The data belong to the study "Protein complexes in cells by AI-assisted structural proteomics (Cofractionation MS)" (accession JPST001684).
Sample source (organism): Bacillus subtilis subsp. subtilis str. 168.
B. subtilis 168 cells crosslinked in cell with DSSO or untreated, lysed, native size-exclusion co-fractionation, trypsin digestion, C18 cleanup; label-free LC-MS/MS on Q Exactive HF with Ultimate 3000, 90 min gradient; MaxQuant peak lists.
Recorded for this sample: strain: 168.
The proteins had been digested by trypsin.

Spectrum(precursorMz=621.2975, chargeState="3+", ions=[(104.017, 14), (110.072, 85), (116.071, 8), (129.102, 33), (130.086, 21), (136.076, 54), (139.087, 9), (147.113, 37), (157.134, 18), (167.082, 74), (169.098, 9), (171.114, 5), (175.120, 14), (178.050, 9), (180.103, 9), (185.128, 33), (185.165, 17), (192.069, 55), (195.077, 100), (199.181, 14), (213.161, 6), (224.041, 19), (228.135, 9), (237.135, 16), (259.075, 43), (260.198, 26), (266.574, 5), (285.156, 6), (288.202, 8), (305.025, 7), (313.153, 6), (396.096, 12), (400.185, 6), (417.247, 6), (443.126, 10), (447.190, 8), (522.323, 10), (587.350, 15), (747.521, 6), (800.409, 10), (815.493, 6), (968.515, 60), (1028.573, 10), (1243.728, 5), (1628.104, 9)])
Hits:
* (-17.03)-QM(+15.99)DNGLVHPAYDYVLK: 0.90
Formula: C84H124N20O26S
Monoisotopic mass: 1860.8716 Da
Explained intensity: 53%
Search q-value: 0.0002
Observed mass: 1860.871 Da
Order not fixed by the main ion series: Q1-M2, D3-H8, P9-A10, Y11-D12, Y13-V14
Assignments:
- 147.113: y1
- 260.198: y2
- 522.323: y4
- 800.409: y6
- 968.515: y8
- 259.075: b2
- 129.102: y1-H2O
- 130.086: y1-NH3
- 195.077: b2-CH4SO
- 285.156: NGL internal
- 400.185: DNGL internal
- 447.190: PAYD internal
- 110.072: Imm-H
- 136.076: Imm-Y